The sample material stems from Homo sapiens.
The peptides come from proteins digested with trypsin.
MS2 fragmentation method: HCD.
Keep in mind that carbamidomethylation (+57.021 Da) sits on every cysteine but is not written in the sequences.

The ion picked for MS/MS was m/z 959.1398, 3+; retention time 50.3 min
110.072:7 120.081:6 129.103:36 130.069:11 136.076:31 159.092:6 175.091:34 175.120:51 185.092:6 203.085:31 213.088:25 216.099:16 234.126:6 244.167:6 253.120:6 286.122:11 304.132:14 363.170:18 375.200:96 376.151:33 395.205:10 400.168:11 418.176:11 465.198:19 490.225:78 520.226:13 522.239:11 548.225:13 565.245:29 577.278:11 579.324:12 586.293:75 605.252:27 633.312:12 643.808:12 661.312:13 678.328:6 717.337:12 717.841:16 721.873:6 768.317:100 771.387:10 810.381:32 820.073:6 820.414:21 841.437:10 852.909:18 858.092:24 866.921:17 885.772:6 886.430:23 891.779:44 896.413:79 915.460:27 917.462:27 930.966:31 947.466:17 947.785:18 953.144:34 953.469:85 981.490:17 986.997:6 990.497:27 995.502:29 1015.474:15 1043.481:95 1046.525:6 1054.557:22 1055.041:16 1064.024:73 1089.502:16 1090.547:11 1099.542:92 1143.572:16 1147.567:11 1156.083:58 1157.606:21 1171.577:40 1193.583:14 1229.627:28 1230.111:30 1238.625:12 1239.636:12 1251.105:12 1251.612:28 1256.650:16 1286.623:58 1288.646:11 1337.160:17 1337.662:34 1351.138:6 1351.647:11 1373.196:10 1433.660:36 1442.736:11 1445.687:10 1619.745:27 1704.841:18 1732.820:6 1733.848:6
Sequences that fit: {"MATNFLAHEKIWFDKFKYDDAER": "high"}
Mods: none
Monoisotopic mass: 2874.3799 Da
Explained intensity: 84%
Bonds covered: 21 of 22
Taxon: Homo sapiens
Measured neutral mass: 2874.398 Da
Labelled peaks:
110.072 imm. H
120.081 imm. F
136.076 imm. Y
159.092 imm. W
175.091 a2
175.120 y1
203.085 b2
216.099 int. TN
286.122 b3-H2O
304.132 b3
363.170 int. TNF
375.200 y3
376.151 y6-NH3++
395.205 int. HEK
400.168 b4-H2O
418.176 b4
490.225 y4
522.239 y8++
548.225 b5-NH3
565.245 b5
577.278 y9-H2O++
586.293 y9++
605.252 y5
643.808 y10++
661.312 b6-NH3
678.328 b6
717.337 y11++
717.841 y11++ M+1
721.873 b12++
768.317 y6
810.381 y12++
852.909 b14++
858.092 y20+++
866.921 y13++
886.430 b8
891.779 y21+++
896.413 y7
915.460 y22+++
930.966 y14++
953.144 precursor-H2O+++
953.469 precursor-NH3+++
981.490 b16-H2O++
990.497 b16++
995.502 y15++
1015.474 b9
1043.481 y8
1054.557 b17++
1064.024 y16++
1090.547 y17-H2O++
1099.542 y17++
1143.572 b10
1147.567 y18-NH3++
1156.083 y18++
1171.577 y9
1193.583 b19++
1229.627 y19++
1238.625 b11-H2O
1239.636 b11-NH3
1251.105 b20++
1251.612 b20++ M+1
1256.650 b11
1286.623 y10
1337.160 y21++
1337.662 y21++ M+1
1351.138 b22++
1351.647 b22++ M+1
1433.660 y11
1442.736 b12
1619.745 y12
1704.841 b14
1732.820 y13